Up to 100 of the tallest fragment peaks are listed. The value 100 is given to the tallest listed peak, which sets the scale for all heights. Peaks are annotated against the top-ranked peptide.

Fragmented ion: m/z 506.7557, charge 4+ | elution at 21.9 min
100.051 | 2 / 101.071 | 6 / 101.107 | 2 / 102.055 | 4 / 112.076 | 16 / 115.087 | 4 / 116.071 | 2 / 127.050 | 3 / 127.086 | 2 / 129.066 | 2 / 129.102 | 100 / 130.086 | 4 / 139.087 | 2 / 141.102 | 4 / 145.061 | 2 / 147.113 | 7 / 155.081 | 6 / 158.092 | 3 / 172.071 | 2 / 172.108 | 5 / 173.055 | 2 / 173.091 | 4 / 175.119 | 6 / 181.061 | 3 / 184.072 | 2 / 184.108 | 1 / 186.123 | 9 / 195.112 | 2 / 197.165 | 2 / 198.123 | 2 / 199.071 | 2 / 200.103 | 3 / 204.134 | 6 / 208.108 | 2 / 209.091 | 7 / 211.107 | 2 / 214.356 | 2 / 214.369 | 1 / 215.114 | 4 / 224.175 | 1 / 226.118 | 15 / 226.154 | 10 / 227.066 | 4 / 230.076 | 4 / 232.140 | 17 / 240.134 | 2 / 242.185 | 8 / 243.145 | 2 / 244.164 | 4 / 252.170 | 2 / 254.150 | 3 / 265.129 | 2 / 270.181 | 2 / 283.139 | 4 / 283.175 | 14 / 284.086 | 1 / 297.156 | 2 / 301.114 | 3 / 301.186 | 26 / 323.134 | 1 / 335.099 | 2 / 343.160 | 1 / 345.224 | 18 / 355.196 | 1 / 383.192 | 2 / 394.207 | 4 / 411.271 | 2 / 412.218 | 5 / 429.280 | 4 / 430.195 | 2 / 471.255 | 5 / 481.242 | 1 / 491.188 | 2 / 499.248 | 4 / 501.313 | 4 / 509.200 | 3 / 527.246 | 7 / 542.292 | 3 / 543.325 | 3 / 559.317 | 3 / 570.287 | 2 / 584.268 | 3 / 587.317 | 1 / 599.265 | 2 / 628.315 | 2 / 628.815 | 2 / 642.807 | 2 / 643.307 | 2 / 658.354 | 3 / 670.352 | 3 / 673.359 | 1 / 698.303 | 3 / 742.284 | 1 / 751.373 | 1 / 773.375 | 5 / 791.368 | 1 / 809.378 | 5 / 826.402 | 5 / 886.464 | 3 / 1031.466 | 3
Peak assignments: 101.071 [Imm-Q], 101.107 [Imm-K], 102.055 [Imm-E], 129.102 [a1], 130.086 [y1-NH3], 147.113 [y1], 186.123 [y2-H2O], 204.134 [y2], 242.185 [a2], 252.170 [b2-H2O], 270.181 [b2], 283.175 [y3-H2O], 297.156 [int QAP], 301.114 [int NDA], 301.186 [y3], 343.160 [int LND], 355.196 [int PKE], 411.271 [y4-H2O], 429.280 [y4], 471.255 [a4], 481.242 [b4-H2O], 499.248 [b4], 542.292 [a5], 543.325 [y5], 570.287 [b5], 599.265 [int PKEED], 628.315 [y11++], 628.815 [y11++ isotope], 751.373 [b7-H2O]
Candidate: K[+27.9949]LNDAQAPKEEDNNKPGK [low]; [+27.9949]-KLNDAQAPKEEDNNKPGK [very low]
Localization is not certain.

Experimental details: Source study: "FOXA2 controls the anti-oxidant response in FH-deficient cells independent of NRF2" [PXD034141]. Organism(s): Mus musculus. Experimental condition: strain: Fh1-/- clone 1 cell line; material: cells; genotype: Fh1 knockout; time: 48 hours culture; extract: RIME immunoprecipitation, on-bead tryptic digest. Digest: trypsin. These are HCD spectra acquired on Q Exactive HF.